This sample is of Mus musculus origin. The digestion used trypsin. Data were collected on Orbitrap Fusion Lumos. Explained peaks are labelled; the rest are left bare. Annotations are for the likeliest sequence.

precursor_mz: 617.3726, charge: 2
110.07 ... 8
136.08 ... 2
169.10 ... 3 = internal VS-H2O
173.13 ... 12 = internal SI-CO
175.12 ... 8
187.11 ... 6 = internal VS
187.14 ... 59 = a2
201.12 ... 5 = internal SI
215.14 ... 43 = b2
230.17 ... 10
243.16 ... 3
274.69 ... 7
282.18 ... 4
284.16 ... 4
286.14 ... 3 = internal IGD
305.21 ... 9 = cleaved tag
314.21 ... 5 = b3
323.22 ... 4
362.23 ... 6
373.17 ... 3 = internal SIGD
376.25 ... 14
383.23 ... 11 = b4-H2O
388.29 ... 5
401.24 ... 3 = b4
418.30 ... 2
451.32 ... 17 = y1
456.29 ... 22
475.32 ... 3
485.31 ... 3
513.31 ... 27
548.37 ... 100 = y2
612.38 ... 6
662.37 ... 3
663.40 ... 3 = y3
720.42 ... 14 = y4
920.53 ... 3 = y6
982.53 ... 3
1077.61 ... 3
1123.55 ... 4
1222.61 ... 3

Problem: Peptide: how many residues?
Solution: Residues: 9.

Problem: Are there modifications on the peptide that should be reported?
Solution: Affirmative: a TMTpro tag on K9.

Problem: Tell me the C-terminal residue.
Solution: It is lysine (K).

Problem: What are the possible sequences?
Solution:
1. TIVSIGDPK(+304.21): 99%